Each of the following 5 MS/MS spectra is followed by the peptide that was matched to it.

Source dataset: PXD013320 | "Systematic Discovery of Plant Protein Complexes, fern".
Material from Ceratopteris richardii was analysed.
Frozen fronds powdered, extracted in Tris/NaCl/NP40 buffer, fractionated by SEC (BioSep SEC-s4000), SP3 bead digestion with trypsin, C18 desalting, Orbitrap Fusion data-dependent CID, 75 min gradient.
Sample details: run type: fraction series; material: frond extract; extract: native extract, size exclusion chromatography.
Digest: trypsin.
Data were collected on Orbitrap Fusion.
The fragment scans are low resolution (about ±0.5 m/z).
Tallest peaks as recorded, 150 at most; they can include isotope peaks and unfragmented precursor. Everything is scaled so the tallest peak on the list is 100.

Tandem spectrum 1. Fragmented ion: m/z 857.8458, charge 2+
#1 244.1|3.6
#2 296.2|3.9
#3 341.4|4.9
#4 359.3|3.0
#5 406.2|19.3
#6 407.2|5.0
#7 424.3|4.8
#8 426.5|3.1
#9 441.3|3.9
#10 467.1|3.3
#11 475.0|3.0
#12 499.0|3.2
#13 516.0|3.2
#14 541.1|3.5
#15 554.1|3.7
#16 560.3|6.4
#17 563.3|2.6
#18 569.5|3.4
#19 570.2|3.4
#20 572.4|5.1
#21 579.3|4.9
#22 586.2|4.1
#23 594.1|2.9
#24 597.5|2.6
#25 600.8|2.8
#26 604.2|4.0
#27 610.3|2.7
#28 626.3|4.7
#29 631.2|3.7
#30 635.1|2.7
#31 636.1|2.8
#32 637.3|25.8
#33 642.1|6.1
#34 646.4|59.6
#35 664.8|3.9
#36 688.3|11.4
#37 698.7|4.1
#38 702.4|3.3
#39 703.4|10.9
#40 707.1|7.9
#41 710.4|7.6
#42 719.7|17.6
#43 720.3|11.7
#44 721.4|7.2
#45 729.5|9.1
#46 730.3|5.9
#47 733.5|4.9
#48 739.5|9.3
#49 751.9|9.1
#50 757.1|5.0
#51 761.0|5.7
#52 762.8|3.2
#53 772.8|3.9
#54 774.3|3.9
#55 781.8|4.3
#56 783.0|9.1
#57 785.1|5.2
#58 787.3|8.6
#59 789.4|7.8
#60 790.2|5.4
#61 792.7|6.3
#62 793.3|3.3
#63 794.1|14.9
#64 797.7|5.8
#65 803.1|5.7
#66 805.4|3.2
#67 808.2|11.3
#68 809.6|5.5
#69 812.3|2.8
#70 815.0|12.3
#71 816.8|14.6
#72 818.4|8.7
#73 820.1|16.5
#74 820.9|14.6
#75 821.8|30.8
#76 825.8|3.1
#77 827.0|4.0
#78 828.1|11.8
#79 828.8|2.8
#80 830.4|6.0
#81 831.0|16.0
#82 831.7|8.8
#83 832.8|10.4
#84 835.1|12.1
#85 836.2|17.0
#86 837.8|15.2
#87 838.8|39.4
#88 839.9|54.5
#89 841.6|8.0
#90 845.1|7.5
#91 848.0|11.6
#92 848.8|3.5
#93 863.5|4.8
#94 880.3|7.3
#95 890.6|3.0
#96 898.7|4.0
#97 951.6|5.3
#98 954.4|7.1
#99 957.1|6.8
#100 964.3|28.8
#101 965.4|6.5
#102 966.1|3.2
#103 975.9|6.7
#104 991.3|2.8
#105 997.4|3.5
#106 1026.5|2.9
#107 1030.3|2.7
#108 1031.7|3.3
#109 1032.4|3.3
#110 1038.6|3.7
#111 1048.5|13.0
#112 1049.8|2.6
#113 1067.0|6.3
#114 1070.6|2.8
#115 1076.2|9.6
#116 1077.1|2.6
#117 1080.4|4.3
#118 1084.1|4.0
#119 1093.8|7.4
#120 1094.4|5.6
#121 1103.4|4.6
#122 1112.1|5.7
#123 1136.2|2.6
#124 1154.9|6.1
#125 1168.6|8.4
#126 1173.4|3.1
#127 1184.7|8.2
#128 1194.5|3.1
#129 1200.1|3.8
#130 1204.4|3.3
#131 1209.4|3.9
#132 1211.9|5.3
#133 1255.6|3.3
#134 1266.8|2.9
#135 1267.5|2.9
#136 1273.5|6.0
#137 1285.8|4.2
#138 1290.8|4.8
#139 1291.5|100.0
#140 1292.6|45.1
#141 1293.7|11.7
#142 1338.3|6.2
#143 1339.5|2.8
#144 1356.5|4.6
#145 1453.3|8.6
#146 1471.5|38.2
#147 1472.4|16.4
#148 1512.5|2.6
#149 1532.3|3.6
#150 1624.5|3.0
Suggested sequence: EFM[Oxidation]PTEEEM[Oxidation]EADPK [confident]
Error: +1.2 ppm
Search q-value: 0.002
Organism: Ceratopteris richardii
Interpreted peaks: {"244.1": "y2", "359.3": "y3", "406.2": "b3-H2O", "407.2": "b3-H2O isotope", "604.2": "b5-H2O", "637.3": "y11-H2O++", "646.4": "y11++", "688.3": "y6-H2O", "719.7": "y12++", "818.4": "y7-NH3", "835.1": "y7", "880.3": "b7", "964.3": "y8", "965.4": "y8 isotope", "991.3": "b8-H2O", "1194.5": "y10", "1273.5": "y11-H2O", "1291.5": "y11", "1292.6": "y11 isotope", "1356.5": "b11", "1471.5": "b12", "1472.4": "b12 isotope"}

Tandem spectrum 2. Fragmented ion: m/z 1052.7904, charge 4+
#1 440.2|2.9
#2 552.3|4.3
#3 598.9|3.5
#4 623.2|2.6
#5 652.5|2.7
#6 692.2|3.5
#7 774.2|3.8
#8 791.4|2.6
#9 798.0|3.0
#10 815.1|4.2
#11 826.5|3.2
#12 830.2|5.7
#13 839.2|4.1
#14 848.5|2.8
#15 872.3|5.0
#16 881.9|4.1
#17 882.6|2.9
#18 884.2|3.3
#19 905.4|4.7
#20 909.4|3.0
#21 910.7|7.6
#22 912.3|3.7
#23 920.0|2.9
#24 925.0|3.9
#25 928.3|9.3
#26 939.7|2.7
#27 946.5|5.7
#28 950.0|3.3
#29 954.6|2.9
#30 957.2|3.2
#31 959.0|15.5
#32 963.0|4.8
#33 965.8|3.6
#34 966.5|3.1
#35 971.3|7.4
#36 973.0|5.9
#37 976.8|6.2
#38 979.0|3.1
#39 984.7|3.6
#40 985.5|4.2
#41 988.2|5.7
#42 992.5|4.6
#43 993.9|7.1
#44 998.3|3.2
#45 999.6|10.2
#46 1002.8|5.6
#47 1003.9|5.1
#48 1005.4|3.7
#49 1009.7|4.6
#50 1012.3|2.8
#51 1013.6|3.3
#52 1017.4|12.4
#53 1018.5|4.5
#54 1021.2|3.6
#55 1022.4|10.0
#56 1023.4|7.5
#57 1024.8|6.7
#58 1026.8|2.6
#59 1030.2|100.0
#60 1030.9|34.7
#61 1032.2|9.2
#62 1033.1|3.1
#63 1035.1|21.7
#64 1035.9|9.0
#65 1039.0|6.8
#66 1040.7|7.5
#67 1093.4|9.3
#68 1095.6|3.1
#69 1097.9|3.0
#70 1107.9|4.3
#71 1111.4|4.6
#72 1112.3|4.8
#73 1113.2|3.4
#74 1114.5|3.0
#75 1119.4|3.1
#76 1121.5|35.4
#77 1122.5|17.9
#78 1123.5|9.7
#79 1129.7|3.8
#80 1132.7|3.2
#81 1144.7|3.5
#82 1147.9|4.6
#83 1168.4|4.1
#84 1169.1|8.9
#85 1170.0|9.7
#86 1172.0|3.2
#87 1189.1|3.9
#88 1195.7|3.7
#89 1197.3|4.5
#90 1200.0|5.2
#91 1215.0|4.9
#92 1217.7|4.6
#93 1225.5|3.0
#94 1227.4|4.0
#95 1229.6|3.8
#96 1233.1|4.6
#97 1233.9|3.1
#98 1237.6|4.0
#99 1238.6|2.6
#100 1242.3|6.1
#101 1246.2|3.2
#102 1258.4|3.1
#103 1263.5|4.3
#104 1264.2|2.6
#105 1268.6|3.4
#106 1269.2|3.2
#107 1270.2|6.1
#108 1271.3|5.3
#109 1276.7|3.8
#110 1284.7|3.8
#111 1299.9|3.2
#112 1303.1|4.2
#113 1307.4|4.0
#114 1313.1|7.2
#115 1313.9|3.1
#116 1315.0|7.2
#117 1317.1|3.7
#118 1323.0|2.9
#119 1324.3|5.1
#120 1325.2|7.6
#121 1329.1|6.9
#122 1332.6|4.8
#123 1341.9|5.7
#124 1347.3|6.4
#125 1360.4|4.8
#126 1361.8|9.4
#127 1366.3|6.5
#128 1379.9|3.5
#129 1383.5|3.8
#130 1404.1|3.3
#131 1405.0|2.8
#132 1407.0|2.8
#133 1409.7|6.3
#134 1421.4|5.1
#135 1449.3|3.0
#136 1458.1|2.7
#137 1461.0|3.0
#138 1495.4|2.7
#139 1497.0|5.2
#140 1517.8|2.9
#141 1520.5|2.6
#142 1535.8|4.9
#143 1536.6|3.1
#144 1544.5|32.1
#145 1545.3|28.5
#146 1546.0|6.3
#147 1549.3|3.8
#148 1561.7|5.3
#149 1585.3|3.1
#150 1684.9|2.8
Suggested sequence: GHTQVESSPVVPLDDPTLLFANAGMNQFKPIFLGTVDPR [probable]
Error: -2.1 ppm
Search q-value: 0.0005
Organism: Ceratopteris richardii
Interpreted peaks: {"999.6": "y9-H2O", "1017.4": "y9", "1018.5": "y9 isotope", "1022.4": "b10", "1023.4": "b10 isotope", "1030.2": "y28+++", "1032.2": "b29+++", "1093.4": "b21-H2O++ or a11", "1114.5": "y10", "1121.5": "b11", "1122.5": "b11 isotope", "1169.1": "y21++", "1517.8": "y13", "1544.5": "y28++", "1561.7": "b15"}

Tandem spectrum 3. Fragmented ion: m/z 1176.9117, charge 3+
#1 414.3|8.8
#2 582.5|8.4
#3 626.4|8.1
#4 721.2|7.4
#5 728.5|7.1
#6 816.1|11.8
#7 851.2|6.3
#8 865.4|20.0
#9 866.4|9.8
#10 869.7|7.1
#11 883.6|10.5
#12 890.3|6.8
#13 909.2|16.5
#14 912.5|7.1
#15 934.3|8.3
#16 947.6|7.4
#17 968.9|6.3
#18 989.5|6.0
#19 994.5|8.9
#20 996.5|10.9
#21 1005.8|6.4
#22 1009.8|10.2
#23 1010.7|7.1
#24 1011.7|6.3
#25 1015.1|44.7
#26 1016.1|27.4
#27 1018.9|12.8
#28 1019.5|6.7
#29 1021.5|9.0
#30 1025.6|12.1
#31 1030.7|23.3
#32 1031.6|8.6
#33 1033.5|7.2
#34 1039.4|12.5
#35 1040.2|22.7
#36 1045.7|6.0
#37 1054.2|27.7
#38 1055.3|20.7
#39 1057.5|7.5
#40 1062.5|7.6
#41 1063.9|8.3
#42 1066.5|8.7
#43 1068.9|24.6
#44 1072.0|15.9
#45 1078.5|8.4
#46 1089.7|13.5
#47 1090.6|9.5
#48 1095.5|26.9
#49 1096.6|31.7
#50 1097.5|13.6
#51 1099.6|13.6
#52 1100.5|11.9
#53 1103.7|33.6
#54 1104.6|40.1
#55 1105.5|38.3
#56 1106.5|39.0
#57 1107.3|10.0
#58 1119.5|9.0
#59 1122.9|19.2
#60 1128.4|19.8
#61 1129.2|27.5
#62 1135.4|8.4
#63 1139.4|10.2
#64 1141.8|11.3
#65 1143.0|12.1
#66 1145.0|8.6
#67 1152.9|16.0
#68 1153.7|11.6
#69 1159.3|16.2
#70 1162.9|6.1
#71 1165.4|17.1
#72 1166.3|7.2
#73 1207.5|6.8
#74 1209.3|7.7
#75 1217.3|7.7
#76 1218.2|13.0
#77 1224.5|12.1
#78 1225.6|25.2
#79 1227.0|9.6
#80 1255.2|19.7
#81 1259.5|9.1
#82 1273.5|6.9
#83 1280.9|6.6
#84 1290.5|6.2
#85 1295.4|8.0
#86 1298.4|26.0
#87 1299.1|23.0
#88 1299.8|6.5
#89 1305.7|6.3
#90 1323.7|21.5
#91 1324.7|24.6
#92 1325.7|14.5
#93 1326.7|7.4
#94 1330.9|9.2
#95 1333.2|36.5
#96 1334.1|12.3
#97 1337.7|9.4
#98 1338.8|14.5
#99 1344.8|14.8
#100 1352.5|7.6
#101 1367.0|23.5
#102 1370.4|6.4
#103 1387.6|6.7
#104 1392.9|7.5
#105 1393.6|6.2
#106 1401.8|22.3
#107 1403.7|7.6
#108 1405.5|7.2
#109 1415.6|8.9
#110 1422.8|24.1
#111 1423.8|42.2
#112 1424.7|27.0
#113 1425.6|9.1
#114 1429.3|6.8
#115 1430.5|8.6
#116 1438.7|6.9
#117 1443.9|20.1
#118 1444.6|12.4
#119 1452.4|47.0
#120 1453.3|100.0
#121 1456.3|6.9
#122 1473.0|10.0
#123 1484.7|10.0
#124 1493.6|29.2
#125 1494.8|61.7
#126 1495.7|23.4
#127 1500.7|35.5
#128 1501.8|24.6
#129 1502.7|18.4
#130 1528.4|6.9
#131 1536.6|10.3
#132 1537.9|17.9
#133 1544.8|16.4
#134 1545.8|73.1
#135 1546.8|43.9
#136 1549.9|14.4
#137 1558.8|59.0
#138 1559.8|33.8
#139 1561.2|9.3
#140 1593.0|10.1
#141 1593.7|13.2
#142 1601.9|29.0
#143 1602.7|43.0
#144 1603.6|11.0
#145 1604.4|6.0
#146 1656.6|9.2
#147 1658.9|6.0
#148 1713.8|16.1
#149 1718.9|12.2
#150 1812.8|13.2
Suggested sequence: NVIIWGNHSSTQYPDVSHAVVETEHGEQPVAK [confident]
Error: +1.8 ppm
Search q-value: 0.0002
Organism: Ceratopteris richardii
Interpreted peaks: {"414.3": "y4", "626.4": "b5", "728.5": "y7", "865.4": "y8", "866.4": "y8 isotope", "909.2": "y17++", "934.3": "b8", "994.5": "y9", "1015.1": "y19++", "1021.5": "b9", "1054.2": "b19++", "1078.5": "y10-NH3", "1095.5": "y10", "1096.6": "y20++", "1103.7": "b20++", "1104.6": "b30+++", "1207.5": "y11-NH3", "1224.5": "y11", "1298.4": "y24++", "1305.7": "y12-H2O", "1323.7": "y12 or b24-H2O++", "1337.7": "b12", "1422.8": "y13", "1423.8": "y26++", "1452.4": "y27++", "1493.6": "y14", "1500.7": "b13", "1501.8": "b13 isotope", "1601.9": "y29++", "1656.6": "b30++"}

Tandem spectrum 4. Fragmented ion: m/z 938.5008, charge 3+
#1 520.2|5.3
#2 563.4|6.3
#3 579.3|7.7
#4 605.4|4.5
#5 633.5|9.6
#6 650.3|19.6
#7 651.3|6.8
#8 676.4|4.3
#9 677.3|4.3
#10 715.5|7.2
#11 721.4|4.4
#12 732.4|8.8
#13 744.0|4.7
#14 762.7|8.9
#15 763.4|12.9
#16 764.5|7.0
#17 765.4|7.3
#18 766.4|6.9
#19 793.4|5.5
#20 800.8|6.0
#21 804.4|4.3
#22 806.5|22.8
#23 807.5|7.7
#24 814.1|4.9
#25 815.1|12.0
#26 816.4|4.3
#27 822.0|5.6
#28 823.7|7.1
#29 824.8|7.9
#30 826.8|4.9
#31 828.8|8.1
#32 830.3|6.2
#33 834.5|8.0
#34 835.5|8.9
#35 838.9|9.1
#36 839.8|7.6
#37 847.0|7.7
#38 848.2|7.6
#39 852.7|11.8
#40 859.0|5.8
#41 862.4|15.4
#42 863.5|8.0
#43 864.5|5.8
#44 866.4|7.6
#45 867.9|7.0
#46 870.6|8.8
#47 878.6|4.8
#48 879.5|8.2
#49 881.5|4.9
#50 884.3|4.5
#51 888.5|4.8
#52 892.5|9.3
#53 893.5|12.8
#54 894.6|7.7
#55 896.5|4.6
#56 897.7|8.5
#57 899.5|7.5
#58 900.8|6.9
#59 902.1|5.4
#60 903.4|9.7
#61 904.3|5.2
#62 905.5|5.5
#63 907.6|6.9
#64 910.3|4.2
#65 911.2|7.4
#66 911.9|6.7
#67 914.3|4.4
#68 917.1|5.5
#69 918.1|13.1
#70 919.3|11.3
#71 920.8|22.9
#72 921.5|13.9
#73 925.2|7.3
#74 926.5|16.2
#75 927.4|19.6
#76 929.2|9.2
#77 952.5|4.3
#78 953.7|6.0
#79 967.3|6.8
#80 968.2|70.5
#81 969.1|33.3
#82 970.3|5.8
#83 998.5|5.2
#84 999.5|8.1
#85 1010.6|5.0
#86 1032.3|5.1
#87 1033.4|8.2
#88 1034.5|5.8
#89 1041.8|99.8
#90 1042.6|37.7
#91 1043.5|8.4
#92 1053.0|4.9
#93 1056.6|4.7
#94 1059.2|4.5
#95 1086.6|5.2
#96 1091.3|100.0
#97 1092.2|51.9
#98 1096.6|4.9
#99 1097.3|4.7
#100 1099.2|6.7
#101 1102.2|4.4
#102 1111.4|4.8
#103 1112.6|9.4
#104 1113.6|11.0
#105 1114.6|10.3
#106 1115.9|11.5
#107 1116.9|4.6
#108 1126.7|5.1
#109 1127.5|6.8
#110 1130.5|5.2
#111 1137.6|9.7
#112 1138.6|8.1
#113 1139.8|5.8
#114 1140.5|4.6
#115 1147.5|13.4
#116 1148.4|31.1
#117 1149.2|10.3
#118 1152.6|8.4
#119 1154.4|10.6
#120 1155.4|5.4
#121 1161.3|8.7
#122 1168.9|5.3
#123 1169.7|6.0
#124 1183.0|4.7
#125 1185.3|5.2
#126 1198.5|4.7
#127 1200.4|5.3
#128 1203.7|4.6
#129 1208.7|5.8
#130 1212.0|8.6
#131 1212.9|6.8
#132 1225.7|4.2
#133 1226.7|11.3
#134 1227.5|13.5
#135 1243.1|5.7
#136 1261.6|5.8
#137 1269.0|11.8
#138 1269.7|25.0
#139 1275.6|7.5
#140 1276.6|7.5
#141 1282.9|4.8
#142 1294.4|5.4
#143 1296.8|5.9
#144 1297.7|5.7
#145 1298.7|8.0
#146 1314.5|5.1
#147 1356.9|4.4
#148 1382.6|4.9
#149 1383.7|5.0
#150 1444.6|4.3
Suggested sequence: LYNEIVFPILSPNPDTNKDVHFLK [probable]
Error: +0.2 ppm
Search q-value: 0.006
Interpreted peaks: {"520.2": "b4", "633.5": "b5", "732.4": "b6", "806.5": "y14++", "862.4": "b7-NH3", "863.5": "b7-NH3 isotope", "879.5": "b7", "968.2": "y17++", "1041.8": "y18++", "1091.3": "y19++", "1147.5": "y20++"}

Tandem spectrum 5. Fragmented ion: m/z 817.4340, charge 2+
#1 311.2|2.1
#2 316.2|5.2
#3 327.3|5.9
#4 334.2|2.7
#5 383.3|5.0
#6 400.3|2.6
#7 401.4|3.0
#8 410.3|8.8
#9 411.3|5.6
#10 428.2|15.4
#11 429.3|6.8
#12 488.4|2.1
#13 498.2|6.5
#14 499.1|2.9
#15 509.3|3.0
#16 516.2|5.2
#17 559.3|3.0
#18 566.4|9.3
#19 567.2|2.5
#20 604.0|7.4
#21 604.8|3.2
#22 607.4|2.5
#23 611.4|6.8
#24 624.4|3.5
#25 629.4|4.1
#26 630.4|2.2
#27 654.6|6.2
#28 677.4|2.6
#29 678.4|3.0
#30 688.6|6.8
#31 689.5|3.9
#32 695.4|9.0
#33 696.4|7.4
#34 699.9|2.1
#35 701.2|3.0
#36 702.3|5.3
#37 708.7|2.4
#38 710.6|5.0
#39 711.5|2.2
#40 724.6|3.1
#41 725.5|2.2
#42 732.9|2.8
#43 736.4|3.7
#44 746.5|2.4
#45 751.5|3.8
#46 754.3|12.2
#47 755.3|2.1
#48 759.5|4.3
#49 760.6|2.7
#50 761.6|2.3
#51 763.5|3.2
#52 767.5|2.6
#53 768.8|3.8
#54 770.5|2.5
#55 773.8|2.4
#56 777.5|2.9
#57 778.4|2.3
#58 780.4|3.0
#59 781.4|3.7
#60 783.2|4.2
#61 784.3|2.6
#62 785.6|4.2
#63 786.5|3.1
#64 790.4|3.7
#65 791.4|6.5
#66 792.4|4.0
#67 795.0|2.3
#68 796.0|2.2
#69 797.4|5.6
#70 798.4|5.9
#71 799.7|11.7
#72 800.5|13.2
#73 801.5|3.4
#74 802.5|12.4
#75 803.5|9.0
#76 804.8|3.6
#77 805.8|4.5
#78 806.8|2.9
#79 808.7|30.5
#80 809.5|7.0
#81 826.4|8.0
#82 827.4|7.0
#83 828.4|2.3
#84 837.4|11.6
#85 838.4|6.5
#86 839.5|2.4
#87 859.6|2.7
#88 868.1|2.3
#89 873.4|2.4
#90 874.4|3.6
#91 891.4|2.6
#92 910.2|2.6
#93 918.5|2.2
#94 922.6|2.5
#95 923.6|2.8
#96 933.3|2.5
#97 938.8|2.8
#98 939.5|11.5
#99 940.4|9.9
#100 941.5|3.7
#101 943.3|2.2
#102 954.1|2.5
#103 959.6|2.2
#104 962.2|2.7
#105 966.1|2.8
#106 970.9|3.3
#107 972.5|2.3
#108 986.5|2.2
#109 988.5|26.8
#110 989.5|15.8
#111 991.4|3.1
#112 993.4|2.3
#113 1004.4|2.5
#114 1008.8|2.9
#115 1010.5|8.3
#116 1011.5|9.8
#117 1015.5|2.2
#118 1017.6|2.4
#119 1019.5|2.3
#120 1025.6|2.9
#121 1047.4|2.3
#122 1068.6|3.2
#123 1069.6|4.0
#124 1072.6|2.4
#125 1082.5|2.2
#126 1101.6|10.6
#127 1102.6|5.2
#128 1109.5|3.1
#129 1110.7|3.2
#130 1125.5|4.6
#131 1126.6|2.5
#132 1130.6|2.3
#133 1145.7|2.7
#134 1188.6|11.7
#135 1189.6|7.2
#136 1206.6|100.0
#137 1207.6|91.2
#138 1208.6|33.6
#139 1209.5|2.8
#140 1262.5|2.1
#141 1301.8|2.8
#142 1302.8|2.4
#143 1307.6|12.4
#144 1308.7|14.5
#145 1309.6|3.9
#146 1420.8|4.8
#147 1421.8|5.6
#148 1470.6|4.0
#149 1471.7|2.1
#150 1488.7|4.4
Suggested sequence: VNLTPVALMEGGSFAK [confident]
Error: -0.7 ppm
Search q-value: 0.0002
Organism: Ceratopteris richardii
Interpreted peaks: {"400.3": "a4", "410.3": "b4-H2O", "428.2": "b4", "509.3": "y5", "566.4": "y6", "567.2": "y6 isotope", "607.4": "b6-NH3", "624.4": "b6", "695.4": "b7 or y7", "791.4": "b8-NH3", "792.4": "b8-NH3 isotope", "808.7": "parent-H2O++", "826.4": "y8", "939.5": "b9 or y9", "1010.5": "y10", "1068.6": "b10", "1125.5": "b11", "1126.6": "b11 isotope", "1188.6": "y12-H2O", "1206.6": "y12", "1207.6": "y12 isotope", "1307.6": "y13", "1420.8": "y14"}